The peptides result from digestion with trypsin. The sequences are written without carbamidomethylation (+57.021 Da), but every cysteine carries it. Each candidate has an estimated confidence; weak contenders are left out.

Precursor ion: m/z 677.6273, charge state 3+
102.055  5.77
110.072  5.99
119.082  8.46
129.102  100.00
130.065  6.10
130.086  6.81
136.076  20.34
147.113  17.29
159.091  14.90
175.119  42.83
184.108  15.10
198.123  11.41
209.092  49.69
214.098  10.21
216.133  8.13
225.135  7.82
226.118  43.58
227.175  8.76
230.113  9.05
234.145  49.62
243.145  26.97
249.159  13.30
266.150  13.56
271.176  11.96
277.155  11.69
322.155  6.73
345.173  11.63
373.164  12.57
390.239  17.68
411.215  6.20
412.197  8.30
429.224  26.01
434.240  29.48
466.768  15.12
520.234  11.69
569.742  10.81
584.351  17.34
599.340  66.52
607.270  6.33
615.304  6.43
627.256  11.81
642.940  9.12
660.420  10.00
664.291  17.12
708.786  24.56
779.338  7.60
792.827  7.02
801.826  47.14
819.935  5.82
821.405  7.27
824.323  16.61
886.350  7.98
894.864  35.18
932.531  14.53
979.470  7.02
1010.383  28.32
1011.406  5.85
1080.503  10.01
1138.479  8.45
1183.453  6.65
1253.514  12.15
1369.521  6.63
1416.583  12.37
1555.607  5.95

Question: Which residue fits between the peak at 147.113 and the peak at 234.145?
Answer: The difference is 87.032, which corresponds to serine (S), residue mass 87.032.

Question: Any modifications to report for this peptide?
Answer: No.

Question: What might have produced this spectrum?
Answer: NKWWYDKGECGSGGGDSK
Posterior probability: 99%

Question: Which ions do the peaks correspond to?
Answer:
y1 147.113
y2 234.145
y6 520.234
y7 607.270
y8 664.291
y9 824.323
y11 1010.383
y12 1138.479
y12++ 569.742
y13 1253.514
y13++ 627.256
y14 1416.583
y14++ 708.786
y15++ 801.826
y16++ 894.864
b2 243.145
b3 429.224
b4 615.304
y1-H2O 129.102
y1-NH3 130.086
y2-H2O 216.133
y15-H2O++ 792.827
y16-NH3++ 886.350
b2-H2O 225.135
b2-NH3 226.118
b3-H2O 411.215
b3-NH3 412.197
int WW-CO 345.173
int WW 373.164
immonium E 102.055
immonium Y 136.076
immonium W 159.091

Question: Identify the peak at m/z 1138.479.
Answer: The peak at m/z 1138.479 is the ion y12, which here means the last 12 residues (KGECGSGGGDSK), charge 1+.

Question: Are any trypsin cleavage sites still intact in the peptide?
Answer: It contains 2, located after K2 and K7.